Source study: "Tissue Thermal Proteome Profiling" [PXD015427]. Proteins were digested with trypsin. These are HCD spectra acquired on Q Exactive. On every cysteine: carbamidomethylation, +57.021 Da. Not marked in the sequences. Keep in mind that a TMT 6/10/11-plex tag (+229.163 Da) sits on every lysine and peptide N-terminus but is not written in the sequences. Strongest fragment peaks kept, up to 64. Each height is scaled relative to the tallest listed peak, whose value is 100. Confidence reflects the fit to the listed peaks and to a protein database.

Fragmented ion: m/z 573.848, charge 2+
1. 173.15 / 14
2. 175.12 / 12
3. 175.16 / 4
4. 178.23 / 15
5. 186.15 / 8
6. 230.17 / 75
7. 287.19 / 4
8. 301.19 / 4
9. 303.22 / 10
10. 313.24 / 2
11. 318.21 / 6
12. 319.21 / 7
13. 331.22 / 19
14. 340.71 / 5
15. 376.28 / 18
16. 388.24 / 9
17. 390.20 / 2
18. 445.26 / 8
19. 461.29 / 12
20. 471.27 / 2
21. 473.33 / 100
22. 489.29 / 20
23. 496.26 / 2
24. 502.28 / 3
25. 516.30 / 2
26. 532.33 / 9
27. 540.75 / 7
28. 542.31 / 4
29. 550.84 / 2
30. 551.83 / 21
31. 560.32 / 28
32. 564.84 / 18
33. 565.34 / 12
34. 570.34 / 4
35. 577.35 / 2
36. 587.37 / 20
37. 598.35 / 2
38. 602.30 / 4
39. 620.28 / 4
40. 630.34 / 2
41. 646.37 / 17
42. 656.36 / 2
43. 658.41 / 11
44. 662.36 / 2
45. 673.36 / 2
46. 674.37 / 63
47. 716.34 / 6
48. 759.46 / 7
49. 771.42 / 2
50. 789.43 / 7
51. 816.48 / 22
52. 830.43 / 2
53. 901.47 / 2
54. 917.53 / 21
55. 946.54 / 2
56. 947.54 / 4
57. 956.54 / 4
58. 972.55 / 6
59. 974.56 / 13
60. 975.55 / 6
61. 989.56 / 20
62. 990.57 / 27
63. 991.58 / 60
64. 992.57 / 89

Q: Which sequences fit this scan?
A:
1. TGTANPK	near certain

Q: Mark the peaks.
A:
- whole tag, 230.17
- a1, 303.22
- b1, 331.22
- y1, 376.28
- b2, 388.24
- a3, 461.29
- b3-18, 471.27
- y2, 473.33
- b3, 489.29
- a4, 532.33
- b4-18, 542.31
- b4, 560.32
- p-18^2, 564.84
- p-17^2, 565.34
- y3-17, 570.34
- y3, 587.37
- a5, 646.37
- b5-18, 656.36
- y4, 658.41
- b5, 674.37
- y5, 759.46
- b6, 771.42
- y6, 816.48